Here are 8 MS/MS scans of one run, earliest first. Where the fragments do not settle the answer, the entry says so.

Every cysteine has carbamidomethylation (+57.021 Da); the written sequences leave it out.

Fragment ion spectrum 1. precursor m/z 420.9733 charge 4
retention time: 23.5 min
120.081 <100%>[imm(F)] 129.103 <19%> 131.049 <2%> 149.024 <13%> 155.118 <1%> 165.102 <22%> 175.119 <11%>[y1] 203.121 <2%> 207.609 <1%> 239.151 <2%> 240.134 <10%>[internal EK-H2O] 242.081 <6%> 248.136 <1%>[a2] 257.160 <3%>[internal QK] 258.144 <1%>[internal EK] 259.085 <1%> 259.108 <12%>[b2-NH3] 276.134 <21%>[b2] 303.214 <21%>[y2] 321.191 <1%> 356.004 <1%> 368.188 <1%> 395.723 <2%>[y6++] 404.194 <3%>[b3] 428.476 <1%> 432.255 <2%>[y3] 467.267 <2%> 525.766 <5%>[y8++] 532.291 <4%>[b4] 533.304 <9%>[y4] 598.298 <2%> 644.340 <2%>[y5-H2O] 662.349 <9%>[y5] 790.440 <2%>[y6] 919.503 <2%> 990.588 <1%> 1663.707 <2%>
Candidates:
#1 FQQKVMEKETEKR (99%)
Precursor mass error: -1.4 ppm

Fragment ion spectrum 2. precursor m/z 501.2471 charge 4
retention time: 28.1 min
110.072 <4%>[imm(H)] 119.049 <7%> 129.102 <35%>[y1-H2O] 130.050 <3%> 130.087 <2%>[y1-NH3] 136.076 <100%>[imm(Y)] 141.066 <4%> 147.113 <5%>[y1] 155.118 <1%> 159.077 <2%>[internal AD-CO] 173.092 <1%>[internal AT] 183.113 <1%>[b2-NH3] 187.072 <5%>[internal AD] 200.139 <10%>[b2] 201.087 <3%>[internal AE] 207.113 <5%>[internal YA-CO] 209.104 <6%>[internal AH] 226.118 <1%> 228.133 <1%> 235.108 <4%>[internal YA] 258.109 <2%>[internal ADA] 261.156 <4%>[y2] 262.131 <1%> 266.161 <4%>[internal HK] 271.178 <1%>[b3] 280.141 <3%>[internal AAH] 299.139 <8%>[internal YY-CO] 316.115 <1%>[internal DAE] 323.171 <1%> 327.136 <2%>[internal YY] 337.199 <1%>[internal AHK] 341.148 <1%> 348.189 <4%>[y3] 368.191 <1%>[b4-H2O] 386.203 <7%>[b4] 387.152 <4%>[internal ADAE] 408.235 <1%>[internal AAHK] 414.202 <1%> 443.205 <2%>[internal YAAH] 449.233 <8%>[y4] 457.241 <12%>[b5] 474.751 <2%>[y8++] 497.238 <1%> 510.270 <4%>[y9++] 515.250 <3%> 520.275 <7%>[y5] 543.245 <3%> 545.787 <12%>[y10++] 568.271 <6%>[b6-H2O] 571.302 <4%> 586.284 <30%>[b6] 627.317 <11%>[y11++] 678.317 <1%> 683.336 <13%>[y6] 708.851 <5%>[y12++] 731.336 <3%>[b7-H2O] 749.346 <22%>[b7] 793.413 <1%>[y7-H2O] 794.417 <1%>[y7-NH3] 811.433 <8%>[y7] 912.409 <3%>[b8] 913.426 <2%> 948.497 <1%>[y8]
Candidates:
#1 AKADAEYYAAHKYATSNK (99%)
Precursor mass error: +0.0 ppm

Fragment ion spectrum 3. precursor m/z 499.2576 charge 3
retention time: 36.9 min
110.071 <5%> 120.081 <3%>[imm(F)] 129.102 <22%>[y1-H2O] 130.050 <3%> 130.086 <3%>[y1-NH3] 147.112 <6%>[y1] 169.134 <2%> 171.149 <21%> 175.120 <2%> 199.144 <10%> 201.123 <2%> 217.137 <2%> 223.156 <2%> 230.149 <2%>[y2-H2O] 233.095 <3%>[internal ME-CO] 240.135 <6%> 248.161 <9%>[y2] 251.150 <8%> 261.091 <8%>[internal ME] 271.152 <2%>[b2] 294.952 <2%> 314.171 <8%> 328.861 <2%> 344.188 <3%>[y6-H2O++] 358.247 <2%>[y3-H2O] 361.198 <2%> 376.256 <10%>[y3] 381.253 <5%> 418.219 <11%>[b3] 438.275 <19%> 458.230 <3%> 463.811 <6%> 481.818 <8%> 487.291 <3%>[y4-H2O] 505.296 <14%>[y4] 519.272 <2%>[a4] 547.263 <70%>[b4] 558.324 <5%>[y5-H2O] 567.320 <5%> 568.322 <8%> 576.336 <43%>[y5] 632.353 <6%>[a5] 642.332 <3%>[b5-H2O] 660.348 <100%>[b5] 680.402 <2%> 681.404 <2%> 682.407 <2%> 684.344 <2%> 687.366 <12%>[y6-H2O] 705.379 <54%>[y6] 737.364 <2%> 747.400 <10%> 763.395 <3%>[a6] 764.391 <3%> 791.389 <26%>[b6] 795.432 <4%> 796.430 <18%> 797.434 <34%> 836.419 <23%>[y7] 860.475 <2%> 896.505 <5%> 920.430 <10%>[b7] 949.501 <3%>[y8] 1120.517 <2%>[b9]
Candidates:
#1 RNFELMEAEKTK (99%)
Precursor mass error: +0.6 ppm

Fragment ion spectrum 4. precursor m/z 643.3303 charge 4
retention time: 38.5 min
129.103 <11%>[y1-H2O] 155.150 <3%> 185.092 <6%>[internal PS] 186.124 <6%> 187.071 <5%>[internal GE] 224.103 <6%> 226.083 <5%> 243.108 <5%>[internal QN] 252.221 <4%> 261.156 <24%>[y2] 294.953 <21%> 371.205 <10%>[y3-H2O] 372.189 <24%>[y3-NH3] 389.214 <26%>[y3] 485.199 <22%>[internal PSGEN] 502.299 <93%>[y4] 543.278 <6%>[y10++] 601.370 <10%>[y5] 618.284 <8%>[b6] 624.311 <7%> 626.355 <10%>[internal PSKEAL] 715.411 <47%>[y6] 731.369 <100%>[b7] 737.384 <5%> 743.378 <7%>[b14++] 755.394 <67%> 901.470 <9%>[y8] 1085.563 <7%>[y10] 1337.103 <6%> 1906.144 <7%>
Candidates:
#1 TGRESSLPSKEALEPSGENVIQNK (90%)
Precursor mass error: -2.4 ppm

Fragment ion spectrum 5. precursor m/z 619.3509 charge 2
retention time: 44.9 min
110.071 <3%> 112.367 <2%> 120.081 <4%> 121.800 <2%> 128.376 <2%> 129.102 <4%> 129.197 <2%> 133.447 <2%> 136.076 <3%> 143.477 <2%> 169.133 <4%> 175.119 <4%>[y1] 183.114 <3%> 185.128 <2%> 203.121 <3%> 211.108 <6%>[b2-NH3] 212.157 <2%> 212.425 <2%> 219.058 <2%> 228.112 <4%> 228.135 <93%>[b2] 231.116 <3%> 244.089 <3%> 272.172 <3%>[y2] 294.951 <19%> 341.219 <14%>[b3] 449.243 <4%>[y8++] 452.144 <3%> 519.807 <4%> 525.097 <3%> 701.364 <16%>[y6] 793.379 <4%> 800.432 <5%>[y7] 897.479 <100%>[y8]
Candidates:
#1 LNIPVSQ(deam)VNPR (75%)
#2 LNIPVSQVN(deam)PR (20%)
The site of the modification is ambiguous.

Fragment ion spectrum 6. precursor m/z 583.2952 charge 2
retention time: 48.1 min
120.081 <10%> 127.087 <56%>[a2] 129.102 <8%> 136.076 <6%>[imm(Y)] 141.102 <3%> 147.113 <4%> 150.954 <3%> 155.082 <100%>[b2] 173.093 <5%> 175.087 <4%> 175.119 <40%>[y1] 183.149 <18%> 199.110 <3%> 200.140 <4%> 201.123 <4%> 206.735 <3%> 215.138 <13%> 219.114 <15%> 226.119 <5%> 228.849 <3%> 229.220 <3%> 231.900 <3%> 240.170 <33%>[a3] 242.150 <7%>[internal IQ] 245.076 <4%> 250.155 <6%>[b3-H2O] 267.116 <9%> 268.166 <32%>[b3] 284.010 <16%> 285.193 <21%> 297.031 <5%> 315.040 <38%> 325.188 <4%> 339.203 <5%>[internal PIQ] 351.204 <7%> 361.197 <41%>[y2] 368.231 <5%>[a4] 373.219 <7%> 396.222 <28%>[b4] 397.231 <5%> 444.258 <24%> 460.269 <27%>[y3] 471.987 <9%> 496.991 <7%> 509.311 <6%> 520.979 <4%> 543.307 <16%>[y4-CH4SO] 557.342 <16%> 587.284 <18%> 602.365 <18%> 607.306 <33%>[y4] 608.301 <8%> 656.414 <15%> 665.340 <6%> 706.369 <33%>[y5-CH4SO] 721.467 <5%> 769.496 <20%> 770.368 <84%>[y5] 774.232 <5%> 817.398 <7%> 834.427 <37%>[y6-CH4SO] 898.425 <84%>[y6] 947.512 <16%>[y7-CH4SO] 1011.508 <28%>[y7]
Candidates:
#1 GPIQYM(ox)VWR (99%)
Precursor mass error: +0.7 ppm

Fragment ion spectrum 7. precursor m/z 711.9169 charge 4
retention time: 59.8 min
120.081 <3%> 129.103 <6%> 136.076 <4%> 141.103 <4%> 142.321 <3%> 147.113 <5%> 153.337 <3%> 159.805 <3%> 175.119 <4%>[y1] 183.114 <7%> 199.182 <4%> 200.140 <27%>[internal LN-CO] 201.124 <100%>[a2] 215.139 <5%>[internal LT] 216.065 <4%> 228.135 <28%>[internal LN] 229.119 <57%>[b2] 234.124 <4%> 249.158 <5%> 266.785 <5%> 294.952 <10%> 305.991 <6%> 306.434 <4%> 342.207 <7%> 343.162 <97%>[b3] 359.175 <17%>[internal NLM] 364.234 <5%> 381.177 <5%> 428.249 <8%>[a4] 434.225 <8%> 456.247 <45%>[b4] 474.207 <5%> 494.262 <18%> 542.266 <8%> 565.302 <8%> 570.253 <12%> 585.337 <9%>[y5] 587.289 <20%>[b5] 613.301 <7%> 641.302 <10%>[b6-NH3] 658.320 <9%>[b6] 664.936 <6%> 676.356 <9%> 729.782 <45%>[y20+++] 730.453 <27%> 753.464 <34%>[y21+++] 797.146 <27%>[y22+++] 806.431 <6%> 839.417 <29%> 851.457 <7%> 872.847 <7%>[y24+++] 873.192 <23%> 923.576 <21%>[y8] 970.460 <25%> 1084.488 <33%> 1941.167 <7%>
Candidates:
#1 DLNLMAPGLTIQAVRVTKPKIPEAIR (90%)
Precursor mass error: -1.2 ppm

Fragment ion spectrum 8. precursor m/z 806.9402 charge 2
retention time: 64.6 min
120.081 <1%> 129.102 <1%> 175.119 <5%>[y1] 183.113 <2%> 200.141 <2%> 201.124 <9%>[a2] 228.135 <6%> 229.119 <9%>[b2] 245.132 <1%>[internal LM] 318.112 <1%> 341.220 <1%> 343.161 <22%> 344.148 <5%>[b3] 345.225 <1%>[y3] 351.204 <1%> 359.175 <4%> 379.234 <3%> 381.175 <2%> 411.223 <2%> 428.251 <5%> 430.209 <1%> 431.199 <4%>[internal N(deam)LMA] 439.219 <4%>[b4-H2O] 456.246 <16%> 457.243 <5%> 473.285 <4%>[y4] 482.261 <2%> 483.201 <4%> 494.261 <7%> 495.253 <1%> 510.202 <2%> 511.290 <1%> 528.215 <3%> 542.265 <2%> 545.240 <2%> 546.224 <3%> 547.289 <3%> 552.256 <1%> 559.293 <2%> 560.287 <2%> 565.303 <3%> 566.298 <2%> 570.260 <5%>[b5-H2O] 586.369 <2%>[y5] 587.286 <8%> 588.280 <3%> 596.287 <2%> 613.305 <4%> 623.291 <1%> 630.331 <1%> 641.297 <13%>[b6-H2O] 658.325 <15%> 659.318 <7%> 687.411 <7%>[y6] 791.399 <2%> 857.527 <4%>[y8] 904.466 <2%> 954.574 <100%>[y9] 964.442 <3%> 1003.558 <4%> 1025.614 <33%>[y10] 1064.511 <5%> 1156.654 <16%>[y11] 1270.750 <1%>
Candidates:
#1 DLN(deam)LMAPGLTIQAVR (65%)
#2 DLNLMAPGLTIQAVR isolated at M+1 (35%)
A deamidated peptide is hard to tell from a heavier isotope of the unmodified one.

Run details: Taxon: Homo sapiens. Enzyme: trypsin. For these spectra the fragmentation method was HCD.